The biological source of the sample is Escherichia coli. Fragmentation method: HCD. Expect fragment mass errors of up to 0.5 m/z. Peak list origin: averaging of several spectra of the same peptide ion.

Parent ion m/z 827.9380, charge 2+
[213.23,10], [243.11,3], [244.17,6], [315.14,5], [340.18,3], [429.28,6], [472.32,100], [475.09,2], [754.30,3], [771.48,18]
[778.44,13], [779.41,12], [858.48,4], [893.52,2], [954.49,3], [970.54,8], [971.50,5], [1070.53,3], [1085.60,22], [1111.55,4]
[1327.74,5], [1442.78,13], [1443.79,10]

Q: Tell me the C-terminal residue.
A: Lysine, i.e. K.

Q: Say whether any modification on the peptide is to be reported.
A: No, there is none to report.

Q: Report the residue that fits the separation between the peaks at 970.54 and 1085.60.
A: Gap of 115.06 observed, consistent with residue mass 115.03 for aspartate (D).

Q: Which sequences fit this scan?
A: VLDELDQAWLPVEK (near certain)

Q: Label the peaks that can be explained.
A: 472.32 -> y4 | 771.48 -> y6 | 970.54 -> y8 | 1085.60 -> y9 | 1327.74 -> y11 | 1442.78 -> y12 | 778.44 -> y13(2+) | 213.23 -> b2 | 1070.53 -> b9 | 429.28 -> a4 | 971.50 -> y8 13C | 1443.79 -> y12 13C